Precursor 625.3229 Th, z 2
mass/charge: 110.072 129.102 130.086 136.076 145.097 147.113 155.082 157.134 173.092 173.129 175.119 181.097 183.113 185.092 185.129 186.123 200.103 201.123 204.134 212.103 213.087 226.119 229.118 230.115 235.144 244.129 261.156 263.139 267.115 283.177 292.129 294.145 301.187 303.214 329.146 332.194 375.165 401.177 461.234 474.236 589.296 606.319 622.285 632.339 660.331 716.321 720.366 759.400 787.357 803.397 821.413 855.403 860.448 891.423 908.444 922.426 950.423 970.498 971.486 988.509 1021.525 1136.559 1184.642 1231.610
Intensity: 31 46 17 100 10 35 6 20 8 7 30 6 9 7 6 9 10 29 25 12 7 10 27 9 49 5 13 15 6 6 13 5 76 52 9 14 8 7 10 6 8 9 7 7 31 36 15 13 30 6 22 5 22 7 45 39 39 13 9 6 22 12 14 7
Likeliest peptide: LDLSTNTSDKR
Estimated probability: 99%
Molecular formula: C50H88N16O21; Theoretical neutral mass: 1248.6310 Da; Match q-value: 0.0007; Measured neutral mass: 1248.631 Da; Order not shown by the fragments: T7-D9
Assigned peaks: y2 = 303.21, y8 = 908.44, y1 = 175.12, a2 = 201.12, b2 = 229.12, y9 = 1021.53, y7 = 821.41, y6 = 720.37, y10 = 1136.56, y5 = 606.32, y5-NH3 = 589.30, y8-NH3 = 891.42, y7-H2O = 803.40

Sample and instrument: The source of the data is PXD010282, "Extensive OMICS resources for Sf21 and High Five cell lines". The study covers Spodoptera frugiperda and Trichoplusia ni. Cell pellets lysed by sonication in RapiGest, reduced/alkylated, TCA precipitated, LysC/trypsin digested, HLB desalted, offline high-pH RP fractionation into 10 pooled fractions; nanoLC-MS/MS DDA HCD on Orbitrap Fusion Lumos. The sample: strain: Sf21; material: cells; extract: tryptic peptides, high pH reversed-phase prefractionated; method: MaxQuant Andromeda peak list, HCD FTMS. Digest: trypsin. The software merged each recognised isotope cluster into one peak at charge 1.